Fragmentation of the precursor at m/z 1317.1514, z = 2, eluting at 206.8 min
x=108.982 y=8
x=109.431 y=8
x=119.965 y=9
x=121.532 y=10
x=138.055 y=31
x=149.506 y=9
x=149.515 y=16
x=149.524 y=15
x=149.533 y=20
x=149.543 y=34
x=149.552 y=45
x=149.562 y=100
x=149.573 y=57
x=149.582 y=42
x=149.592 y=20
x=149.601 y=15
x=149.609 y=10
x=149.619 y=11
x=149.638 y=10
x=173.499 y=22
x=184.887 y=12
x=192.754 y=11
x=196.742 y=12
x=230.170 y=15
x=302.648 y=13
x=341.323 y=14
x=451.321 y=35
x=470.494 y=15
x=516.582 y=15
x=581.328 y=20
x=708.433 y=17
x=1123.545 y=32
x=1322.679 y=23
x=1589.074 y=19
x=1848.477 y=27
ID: [+304.2071]-FEGPC[+57.0215]IDSTPWTTEEQK[+304.2071]
P(correct): 90%
PTMs: a TMTpro tag on the N-terminus, carbamidomethylation on C5 and a TMTpro tag on K17; Mass error: -3.6 ppm; Intensity explained: 11%; Bonds covered: 3 of 16; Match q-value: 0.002; From protein: DnaJ homolog subfamily C member 2 (Dnajc2, P54103); Species: Mus musculus; Observed mass: 2632.288 Da; Order not shown by the fragments: F1-E2, G3-D7, S8-Q16
Peaks accounted for: y1 +K[+304.2071] 451.321; b2 +[+304.2071]-FE 581.328; b7 1123.545

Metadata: The analysed material came from Mus musculus. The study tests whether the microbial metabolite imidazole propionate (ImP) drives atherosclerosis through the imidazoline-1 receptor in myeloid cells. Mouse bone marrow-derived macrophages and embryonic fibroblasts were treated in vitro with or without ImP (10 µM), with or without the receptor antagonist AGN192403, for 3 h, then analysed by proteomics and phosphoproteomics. Proteolytic enzyme: trypsin. Fragmentation by HCD; spectra measured on Orbitrap Fusion.